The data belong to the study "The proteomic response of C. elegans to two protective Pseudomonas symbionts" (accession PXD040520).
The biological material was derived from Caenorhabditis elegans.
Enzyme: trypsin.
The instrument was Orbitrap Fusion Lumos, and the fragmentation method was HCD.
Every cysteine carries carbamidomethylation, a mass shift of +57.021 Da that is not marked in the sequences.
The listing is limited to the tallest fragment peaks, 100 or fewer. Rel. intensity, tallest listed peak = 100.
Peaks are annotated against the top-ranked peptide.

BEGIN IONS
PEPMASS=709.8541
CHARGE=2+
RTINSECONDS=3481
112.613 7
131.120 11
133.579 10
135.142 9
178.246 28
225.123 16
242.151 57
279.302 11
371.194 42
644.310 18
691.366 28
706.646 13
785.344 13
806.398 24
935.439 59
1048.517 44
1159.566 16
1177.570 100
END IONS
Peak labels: y6 691.37, y7 +D 806.40, y8 +E 935.44, y9 +I 1048.52, y10 +E 1177.57, b2 +IQ 242.15, b3 +E 371.19, y10-H2O 1159.57, y11-H2O^2 644.31, b2-NH3 225.12
Assignment: IQEIEDSQTEVK
Estimated confidence: probable
PTMs: none
Formula: C59H99N15O25
Calculated monoisotopic mass: 1417.6937 Da
Precursor mass error: -0.0 ppm
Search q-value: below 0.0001
Precursor neutral mass: 1417.694 Da
Order taken from the database: I1-Q2, S7-K12